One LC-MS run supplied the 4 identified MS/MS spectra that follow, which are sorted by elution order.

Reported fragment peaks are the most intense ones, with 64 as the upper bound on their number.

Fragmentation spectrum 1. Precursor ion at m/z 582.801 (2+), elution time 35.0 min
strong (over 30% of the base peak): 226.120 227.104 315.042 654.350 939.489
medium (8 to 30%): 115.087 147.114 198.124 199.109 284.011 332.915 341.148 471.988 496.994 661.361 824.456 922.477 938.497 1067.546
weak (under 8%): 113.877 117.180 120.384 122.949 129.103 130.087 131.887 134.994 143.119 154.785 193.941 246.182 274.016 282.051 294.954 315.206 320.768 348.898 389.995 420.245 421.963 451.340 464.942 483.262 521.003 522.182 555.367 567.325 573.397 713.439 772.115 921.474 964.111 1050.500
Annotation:
147.11	y1
246.18	y2
420.25	y4
654.35	y6
824.46	y8
939.49	y9
1067.55	y10
226.12	b2
341.15	b3
129.10	y1-H2O
130.09	y1-NH3
315.21	y3-H2O
921.47	y9-H2O
198.12	a2
Call: PQN[+0.9840]GLSFSSVK (confidence 0.95)

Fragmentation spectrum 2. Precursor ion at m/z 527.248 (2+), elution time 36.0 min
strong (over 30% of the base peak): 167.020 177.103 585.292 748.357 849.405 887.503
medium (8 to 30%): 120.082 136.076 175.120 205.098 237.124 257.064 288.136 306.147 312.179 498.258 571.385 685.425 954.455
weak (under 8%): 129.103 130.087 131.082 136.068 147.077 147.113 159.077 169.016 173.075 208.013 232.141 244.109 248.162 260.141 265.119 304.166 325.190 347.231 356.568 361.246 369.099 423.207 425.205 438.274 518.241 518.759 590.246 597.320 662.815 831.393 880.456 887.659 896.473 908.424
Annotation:
175.12	y1
312.18	y2
498.26	y3
585.29	y4
748.36	y5
849.41	y6
425.21	y6++
205.10	b2
306.15	b3
831.39	y6-H2O
288.14	b3-H2O
177.10	a2
518.24	p-H2O++
237.12	internal TY-CO
265.12	internal TY
120.08	imm(F)
136.08	imm(Y)
Call: GFTYSWHR (confidence 0.90)

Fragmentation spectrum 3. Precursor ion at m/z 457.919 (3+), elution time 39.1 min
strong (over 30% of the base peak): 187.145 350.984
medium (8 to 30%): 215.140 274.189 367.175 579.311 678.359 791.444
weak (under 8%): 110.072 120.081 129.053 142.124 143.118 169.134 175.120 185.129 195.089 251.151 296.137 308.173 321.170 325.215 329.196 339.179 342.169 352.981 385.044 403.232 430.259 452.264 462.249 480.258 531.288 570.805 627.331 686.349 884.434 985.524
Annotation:
175.12	y1
274.19	y2
403.23	y3
531.29	y4
678.36	y5
791.44	y6
985.52	y8
579.31	y10++
215.14	b2
187.15	a2
185.13	internal LA
195.09	internal GH
251.15	internal HL
296.14	internal TGH
308.17	internal GHL
367.18	internal ATGH
110.07	imm(H)
120.08	imm(F)
Call: TLATGHLFQEVR (confidence 0.99)

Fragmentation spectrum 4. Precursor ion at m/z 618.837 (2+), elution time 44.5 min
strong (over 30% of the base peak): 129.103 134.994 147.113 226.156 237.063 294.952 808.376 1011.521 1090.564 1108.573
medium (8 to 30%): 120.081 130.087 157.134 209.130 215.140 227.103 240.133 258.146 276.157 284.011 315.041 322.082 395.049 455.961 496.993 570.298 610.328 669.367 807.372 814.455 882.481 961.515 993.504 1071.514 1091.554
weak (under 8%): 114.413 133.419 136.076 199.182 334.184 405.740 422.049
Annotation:
147.11	y1
276.16	y2
570.30	y4
669.37	y5
882.48	y7
1011.52	y8
1108.57	y9
226.16	b2
814.46	b7
961.52	b8
1090.56	b9
129.10	y1-H2O
130.09	y1-NH3
258.15	y2-H2O
993.50	y8-H2O
1091.55	y9-NH3
209.13	b2-NH3
610.33	p-NH3++
227.10	internal PE
120.08	imm(F)
Call: KPENVVFFEK (confidence 0.99)

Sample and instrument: The sample is from Homo sapiens. Fragmentation by HCD.